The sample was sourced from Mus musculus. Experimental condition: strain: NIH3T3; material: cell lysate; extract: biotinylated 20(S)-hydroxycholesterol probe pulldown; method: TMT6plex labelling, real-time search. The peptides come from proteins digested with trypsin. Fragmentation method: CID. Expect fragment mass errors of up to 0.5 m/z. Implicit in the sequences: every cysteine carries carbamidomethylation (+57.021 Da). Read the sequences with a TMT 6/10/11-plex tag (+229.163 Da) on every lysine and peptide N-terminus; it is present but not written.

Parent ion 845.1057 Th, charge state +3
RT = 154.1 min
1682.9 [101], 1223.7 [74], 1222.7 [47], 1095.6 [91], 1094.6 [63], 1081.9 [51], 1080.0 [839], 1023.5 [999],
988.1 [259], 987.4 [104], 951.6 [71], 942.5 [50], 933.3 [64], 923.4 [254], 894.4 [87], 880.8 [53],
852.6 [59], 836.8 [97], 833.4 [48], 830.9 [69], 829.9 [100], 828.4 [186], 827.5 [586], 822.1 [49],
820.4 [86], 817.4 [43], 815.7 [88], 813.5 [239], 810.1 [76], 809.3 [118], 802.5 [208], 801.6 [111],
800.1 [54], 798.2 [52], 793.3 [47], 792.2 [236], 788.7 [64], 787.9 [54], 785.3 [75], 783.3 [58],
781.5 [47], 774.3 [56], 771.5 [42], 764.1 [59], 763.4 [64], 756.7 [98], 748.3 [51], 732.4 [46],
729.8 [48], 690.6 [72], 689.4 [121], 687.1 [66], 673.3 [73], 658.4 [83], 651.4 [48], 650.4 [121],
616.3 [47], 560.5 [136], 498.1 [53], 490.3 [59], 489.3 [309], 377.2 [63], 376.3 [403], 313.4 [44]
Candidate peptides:
* EYQPFSLQCEAVYEALK (prob. 99%)
Mods: only the fixed ones
Chemical formula: C110[13C]8H179N23[15N]2O34S
Calculated monoisotopic mass: 2532.2976 Da
Share of listed intensity explained: 42%
Cleavages seen: 11 of 16
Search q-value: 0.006
From protein: Integrin alpha-5 (Itga5, P11688)
Taxon: Mus musculus
Observed mass: 2532.295 Da
Ions assigned:
b(15)^2 1023.5
y(1) 376.3
y(2) 489.3
b(13)^2 923.4
b(11)^2 792.2
y(3) 560.5
b(3) 650.4
y(4) 689.4
b(14)^2 987.4
b(10)^2 756.7
b(5) 894.4
y(12)^2 820.4
y(6) 951.6
y(1) isotope 377.2
b(7) 1094.6
y(5) 852.6
y(2) isotope 490.3
y(14)^2 942.5
b(3) isotope 651.4
b(8) 1222.7